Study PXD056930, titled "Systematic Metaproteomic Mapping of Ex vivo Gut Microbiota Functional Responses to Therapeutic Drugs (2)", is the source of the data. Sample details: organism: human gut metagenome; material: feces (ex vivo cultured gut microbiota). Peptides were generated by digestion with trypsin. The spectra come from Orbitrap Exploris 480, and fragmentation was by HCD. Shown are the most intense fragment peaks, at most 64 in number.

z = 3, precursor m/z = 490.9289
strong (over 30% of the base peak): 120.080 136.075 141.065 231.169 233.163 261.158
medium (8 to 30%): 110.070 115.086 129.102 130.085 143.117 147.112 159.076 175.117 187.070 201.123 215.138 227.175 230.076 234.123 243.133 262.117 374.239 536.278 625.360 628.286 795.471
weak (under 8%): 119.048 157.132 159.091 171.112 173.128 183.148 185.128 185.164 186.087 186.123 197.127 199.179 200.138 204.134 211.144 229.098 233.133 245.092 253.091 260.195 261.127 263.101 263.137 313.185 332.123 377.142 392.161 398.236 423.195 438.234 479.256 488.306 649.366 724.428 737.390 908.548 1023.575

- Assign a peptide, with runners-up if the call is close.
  {"ADNFDLAVHDLIK": "probable, 90%"}

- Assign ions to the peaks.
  [(110.070, "imm H"), (120.080, "imm F"), (129.102, "y1-18"), (130.085, "y1-17"), (147.112, "y1"), (159.076, "a2"), (187.070, "b2"), (260.195, "y2"), (313.185, "y5(2+)"), (377.142, "int(DNF)"), (398.236, "y7(2+)"), (423.195, "int(AVHD)"), (479.256, "int(HDLI)"), (488.306, "y4"), (625.360, "y5"), (724.428, "y6"), (795.471, "y7"), (908.548, "y8"), (1023.575, "y9")]

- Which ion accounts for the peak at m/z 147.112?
  The ion at m/z 147.112 is y1, corresponding to the last residue (K), charge 1+.

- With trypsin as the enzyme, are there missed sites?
  No site was missed.

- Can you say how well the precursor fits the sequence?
  Error +9.1 ppm vs. calculated m/z 490.9244.

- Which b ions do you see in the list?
  b2.